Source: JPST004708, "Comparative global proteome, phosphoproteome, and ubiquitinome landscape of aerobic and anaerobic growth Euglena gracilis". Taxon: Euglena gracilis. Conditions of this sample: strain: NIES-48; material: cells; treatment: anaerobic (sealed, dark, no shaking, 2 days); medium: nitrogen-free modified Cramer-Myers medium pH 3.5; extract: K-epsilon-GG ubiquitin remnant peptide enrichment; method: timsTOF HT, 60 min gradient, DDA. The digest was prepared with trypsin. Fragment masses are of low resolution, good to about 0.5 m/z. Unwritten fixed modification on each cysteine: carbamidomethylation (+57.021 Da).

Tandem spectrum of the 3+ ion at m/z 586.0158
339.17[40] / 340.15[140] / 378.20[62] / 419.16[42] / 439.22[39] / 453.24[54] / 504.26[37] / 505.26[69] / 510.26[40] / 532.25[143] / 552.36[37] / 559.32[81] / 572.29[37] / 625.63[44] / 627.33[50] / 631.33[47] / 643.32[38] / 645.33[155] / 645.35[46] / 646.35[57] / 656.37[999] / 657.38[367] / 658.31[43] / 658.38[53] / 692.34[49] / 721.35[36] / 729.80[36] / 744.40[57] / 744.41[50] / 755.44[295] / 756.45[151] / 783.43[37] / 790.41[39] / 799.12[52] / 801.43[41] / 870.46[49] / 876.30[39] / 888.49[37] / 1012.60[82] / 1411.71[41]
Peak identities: 378.20 -> y(7)++; 504.26 -> a(5)+; 532.25 -> b(5)+; 559.32 -> y(5)+; 627.33 -> b(6)-H2O+; 645.33 -> b(6)+; 656.37 -> y(6)+; 657.38 -> y(6)+ isotope; 744.40 -> b(7)+; 755.44 -> y(7)+; 756.45 -> y(7)+ isotope; 783.43 -> b(8)-H2O+; 801.43 -> b(8)+; 870.46 -> b(9)-H2O+; 888.49 -> b(9)+; 1012.60 -> y(10)+
Assignment: LSM[Oxidation]LAIVGSIVPELLGK
Est. probability: 99%
Also possible: none found
PTMs: oxidation on M3; Chemical formula: C80H142N18O23S; Calculated mass: 1755.0216 Da; Precursor error: +2.3 ppm; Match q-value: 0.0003; Neutral mass: 1755.026 Da; Order not shown by the fragments: L1-A5, E13-K17